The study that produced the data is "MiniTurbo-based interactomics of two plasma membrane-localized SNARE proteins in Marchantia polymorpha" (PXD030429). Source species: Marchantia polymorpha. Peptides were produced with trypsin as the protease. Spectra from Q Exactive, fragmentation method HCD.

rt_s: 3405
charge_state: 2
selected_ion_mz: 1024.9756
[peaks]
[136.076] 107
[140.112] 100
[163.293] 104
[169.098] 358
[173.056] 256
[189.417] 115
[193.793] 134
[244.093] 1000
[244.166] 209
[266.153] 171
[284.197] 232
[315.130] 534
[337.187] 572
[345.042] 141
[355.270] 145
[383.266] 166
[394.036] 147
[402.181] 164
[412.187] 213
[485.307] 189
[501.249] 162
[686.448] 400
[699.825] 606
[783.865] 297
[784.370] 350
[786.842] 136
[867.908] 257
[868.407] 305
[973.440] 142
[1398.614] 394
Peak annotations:
m/z 244.09: b2
m/z 699.83: y14^2+
m/z 337.19: internal APAP
m/z 315.13: b3
m/z 1398.61: y14
m/z 169.10: internal AP
m/z 784.37: y16^2+ iso1
m/z 868.41: y18^2+ iso1
m/z 783.87: y16^2+
m/z 867.91: y18^2+
m/z 173.06: b1
m/z 412.19: b4
m/z 244.17: y2
m/z 485.31: y5
m/z 973.44: y9
Sequence: (carb)-EAAPAPAPAAADDDEEVAAPK
Confidence: low
Other possibilities: none in contention
Neutral mass: 2047.937 Da